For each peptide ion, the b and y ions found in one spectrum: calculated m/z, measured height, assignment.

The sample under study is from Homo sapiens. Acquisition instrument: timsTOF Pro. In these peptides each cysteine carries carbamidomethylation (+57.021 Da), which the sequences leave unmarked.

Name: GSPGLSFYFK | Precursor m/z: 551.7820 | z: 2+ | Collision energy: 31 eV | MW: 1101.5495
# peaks
(294.181, 100) "y2"; (457.245, 55) "y3"; (604.313, 12) "y4"; (691.345, 93) "y5"; (804.429, 28) "y6"; (861.451, 76) "y7"; (958.503, 63) "y8"
//

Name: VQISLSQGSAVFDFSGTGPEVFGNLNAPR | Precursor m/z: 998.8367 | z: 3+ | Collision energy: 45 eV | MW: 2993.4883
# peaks
(428.250, 48) "b4"; (457.252, 29) "y4"; (541.334, 51) "b5"; (570.336, 71) "y5"; (607.320, 69) "y11^2+"; (635.831, 71) "y12^2+"; (741.400, 69) "y7"; (813.446, 45) "b8"; (831.915, 99) "y16^2+"; (888.469, 56) "y8"
(900.479, 22) "b9"; (962.963, 64) "y18^2+"; (971.516, 28) "b10"; (987.537, 34) "y9"; (1070.584, 34) "b11"; (1116.580, 41) "y10"; (1213.632, 8) "y11"; (1270.654, 77) "y12"; (1371.702, 40) "y13"; (1623.801, 100) "b16"
(1662.823, 50) "y16"
//

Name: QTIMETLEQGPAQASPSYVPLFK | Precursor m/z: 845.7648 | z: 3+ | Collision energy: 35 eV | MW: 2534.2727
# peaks
(475.771, 48) "y8^2+"; (504.318, 33) "y4"; (519.287, 3) "y9^2+"; (603.281, 24) "b5"; (603.386, 18) "y5"; (618.835, 34) "y11^2+"; (702.880, 34) "y13^2+"; (704.328, 39) "b6"; (731.390, 26) "y14^2+"; (766.450, 29) "y6"
(795.420, 63) "y15^2+"; (817.412, 15) "b7"; (853.482, 29) "y7"; (946.455, 28) "b8"; (950.535, 100) "y8"; (1031.528, 22) "y19^2+"; (1037.567, 37) "y9"; (1074.514, 24) "b9"; (1108.604, 22) "y10"; (1131.535, 15) "b10"
(1228.588, 20) "b11"; (1236.662, 20) "y11"; (1299.625, 29) "b12"; (1427.683, 21) "b13"
//

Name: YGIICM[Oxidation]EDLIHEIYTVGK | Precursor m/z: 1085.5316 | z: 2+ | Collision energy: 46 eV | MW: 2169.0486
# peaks
(303.203, 71) "y3"; (334.176, 59) "b3"; (447.260, 58) "b4"; (567.314, 100) "y5"; (607.291, 66) "b5"; (680.398, 61) "y6"
//

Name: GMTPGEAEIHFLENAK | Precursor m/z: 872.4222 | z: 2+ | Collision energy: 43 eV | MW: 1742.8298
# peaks
(290.117, 100) "b3"; (332.193, 73) "y3"; (461.235, 74) "y4"; (574.320, 51) "y5"; (644.271, 90) "b7"; (721.388, 76) "y6"; (773.313, 81) "b8"; (858.447, 44) "y7"; (971.531, 31) "y8"; (1023.456, 87) "b10"
(1100.573, 51) "y9"; (1171.611, 71) "y10"; (1283.609, 65) "b12"; (1454.727, 33) "y13"
//